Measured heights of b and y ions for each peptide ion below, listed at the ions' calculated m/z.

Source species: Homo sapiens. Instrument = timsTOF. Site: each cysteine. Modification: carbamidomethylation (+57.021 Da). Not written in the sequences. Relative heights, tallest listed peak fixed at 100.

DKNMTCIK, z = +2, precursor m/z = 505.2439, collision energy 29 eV
244.129   44 b2+, 260.197   48 y2+
358.172   38 b3+, 420.228   30 y3+
489.213   49 b4+, 521.275   22 y4+
590.260   33 b5+, 652.316   79 y5+
750.291   21 b6+, 766.359   100 y6+
863.375   38 b7+, 894.454   29 y7+

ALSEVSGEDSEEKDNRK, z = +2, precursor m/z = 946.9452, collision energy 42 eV
417.257   92 y3+, 532.284   27 y4+
587.304   80 b6+, 660.379   69 y5+
789.421   45 y6+, 888.395   50 b9+
1005.496   35 y8+, 1120.523   92 y9+
1306.587   37 y11+, 1476.634   100 b14+

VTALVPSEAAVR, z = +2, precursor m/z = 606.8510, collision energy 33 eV
201.123   1 b2+, 272.160   9 b3+
274.187   2 y2+, 385.245   23 b4+
416.262   3 y4+, 484.313   9 b5+
545.304   3 y5+, 632.336   6 y6+
729.389   100 y7+, 797.440   4 b8+
828.457   24 y8+, 868.477   1 b9+
941.541   5 y9+, 1012.579   6 y10+
1113.626   2 y11+

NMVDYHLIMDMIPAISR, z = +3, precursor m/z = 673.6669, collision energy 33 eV
246.091   30 b2+, 272.166   50 y5++
345.159   27 b3+, 375.235   16 y3+
394.228   30 y7++, 446.272   39 y4+
493.742   53 b8++, 543.325   100 y5+
616.776   44 b10++, 623.249   32 b5+
656.409   27 y6+, 698.876   71 y12++
738.838   59 b12++, 760.308   28 b6+
780.407   44 y13++, 787.449   34 y7+
837.921   38 y14++, 873.392   29 b7+
887.455   43 y15++, 902.476   14 y8+
986.476   22 b8+, 1033.517   20 y9+
1117.517   12 b9+, 1146.601   24 y10+
1232.544   19 b10+, 1259.685   14 y11+
1363.584   43 b11+, 1476.668   26 b12+

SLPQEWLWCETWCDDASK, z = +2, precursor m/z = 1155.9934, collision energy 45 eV
305.182   25 y3+, 420.209   33 y4+
535.236   94 y5+, 555.277   60 b5+
695.266   46 y6+, 741.357   50 b6+
854.441   100 b7+, 881.346   42 y7+
982.393   34 y8+, 1040.520   21 b8+
1111.436   34 y9+, 1271.467   15 y10+
1329.593   24 b10+, 1430.641   28 b11+
1457.546   30 y11+, 1570.630   42 y12+
1616.720   41 b12+

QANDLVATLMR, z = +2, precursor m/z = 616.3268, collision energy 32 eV
306.159   13 y2+, 314.146   6 b3+
419.243   9 y3+, 429.173   3 b4+
520.291   21 y4+, 542.257   12 b5+
591.328   100 y5+, 641.325   8 b6+
690.397   41 y6+, 712.362   3 b7+
803.481   20 y7+, 813.410   4 b8+
918.508   13 y8+, 1032.551   34 y9+
1103.588   4 y10+

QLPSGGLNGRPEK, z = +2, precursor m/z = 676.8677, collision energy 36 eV
242.150   44 b2+, 276.155   99 y2+
339.203   26 b3+, 373.208   32 y3+
426.235   54 b4+, 483.256   100 b5+
529.309   85 y4+, 700.374   56 y6+
813.458   26 y7+, 870.479   27 y8+
927.501   35 y9+, 980.527   31 b10+
1014.533   50 y10+, 1111.585   93 y11+
1224.670   44 y12+

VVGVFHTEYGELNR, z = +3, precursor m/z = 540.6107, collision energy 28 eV
376.190   37 y6++, 402.246   24 y3+
531.289   24 y4+, 559.765   24 y9++
588.310   15 y5+, 633.299   27 y10++
666.335   31 b12++, 682.833   33 y11++
711.344   100 y12++, 751.373   8 y6+
760.878   26 y13++, 880.416   20 y7+
981.464   38 y8+, 1089.536   15 b10+
1118.522   10 y9+, 1265.591   45 y10+

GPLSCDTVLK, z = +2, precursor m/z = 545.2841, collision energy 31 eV
268.166   62 b3+, 355.198   18 b4+
359.265   38 y3+, 460.313   31 y4+
575.340   58 y5+, 630.255   30 b6+
735.371   100 y6+, 822.403   80 y7+
830.371   41 b8+, 935.487   79 y8+
943.455   32 b9+

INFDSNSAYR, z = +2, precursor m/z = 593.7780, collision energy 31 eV
228.134   64 b2+, 338.182   28 y2+
375.203   46 b3+, 409.219   43 y3+
496.251   34 y4+, 610.294   47 y5+
697.326   55 y6+, 812.353   100 y7+
849.374   27 b8+, 959.422   54 y8+
1073.465   40 y9+